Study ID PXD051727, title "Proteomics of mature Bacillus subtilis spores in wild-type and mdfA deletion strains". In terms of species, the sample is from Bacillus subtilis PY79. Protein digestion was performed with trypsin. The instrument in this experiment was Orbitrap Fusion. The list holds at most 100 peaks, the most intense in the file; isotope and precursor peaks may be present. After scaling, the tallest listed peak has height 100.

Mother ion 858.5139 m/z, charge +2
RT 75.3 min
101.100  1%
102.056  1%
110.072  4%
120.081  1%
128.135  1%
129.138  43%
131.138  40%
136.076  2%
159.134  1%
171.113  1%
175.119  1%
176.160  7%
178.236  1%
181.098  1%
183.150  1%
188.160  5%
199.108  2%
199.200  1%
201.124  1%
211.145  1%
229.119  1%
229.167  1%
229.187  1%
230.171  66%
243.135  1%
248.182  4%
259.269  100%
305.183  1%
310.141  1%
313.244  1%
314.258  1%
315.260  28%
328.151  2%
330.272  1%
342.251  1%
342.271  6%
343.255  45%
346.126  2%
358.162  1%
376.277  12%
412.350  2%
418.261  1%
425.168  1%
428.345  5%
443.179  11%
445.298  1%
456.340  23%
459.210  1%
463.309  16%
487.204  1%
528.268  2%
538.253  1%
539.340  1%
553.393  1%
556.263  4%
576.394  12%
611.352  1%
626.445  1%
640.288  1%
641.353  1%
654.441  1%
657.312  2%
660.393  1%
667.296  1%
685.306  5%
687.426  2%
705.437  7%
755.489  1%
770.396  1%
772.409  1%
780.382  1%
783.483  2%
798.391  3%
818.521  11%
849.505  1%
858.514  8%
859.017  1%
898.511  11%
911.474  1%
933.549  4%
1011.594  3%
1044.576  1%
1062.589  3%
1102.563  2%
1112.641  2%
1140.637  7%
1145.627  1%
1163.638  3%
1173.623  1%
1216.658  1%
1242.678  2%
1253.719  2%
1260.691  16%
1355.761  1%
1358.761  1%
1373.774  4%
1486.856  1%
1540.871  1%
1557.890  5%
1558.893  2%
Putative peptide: (+229.16)-ILPTEDLEISK(+229.16) 0.99
PTMs: a TMT 6/10/11-plex tag on the N-terminus and a TMT 6/10/11-plex tag on K11
Formula: C72[13C]8H136N14[15N]2O24
Monoisotopic mass: 1715.0122 Da
Error: +0.6 ppm
Intensity explained: 71%
Backbone bonds with an ion: 10 of 10
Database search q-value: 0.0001
Protein: Dihydrolipoyl dehydrogenase (bfmBC, P54533)
Protein positions: 216-226
Species: Bacillus subtilis
Measured neutral mass: 1715.013 Da
Peaks accounted for: 102.056 is imm. E; 128.135 is tag reporter; 129.138 is tag reporter; 131.138 is tag reporter; 171.113 is int PT-CO; 181.098 is int PT-H2O; 183.150 is int LP-CO; 199.108 is int PT; 201.124 is int IS; 211.145 is int LP; 229.119 is int DL; 230.171 is intact tag; 243.135 is int LE; 310.141 is int PTE-H2O; 315.260 is a1; 328.151 is int PTE; 343.255 is b1; 346.126 is int TED; 358.162 is int EDL; 376.277 is y1; 428.345 is a2; 443.179 is int PTED; 445.298 is y2-H2O; 456.340 is b2; 459.210 is int TEDL; 463.309 is y2; 487.204 is int EDLE; 553.393 is b3; 556.263 is int PTEDL; 576.394 is y3; 626.445 is a4; 654.441 is b4; 685.306 is int PTEDLE; 687.426 is y4-H2O; 705.437 is y4; 755.489 is a5; 783.483 is b5; 818.521 is y5; 849.505 is p-H2O 2+; 858.514 is p 2+; 859.017 is p 2+ 13C; 898.511 is b6; 933.549 is y6; 1011.594 is b7; 1044.576 is y7-H2O; 1062.589 is y7; 1112.641 is a8; 1140.637 is b8; 1145.627 is y8-H2O; 1163.638 is y8; 1242.678 is y9-H2O; 1253.719 is b9; 1260.691 is y9; 1355.761 is y10-H2O; 1373.774 is y10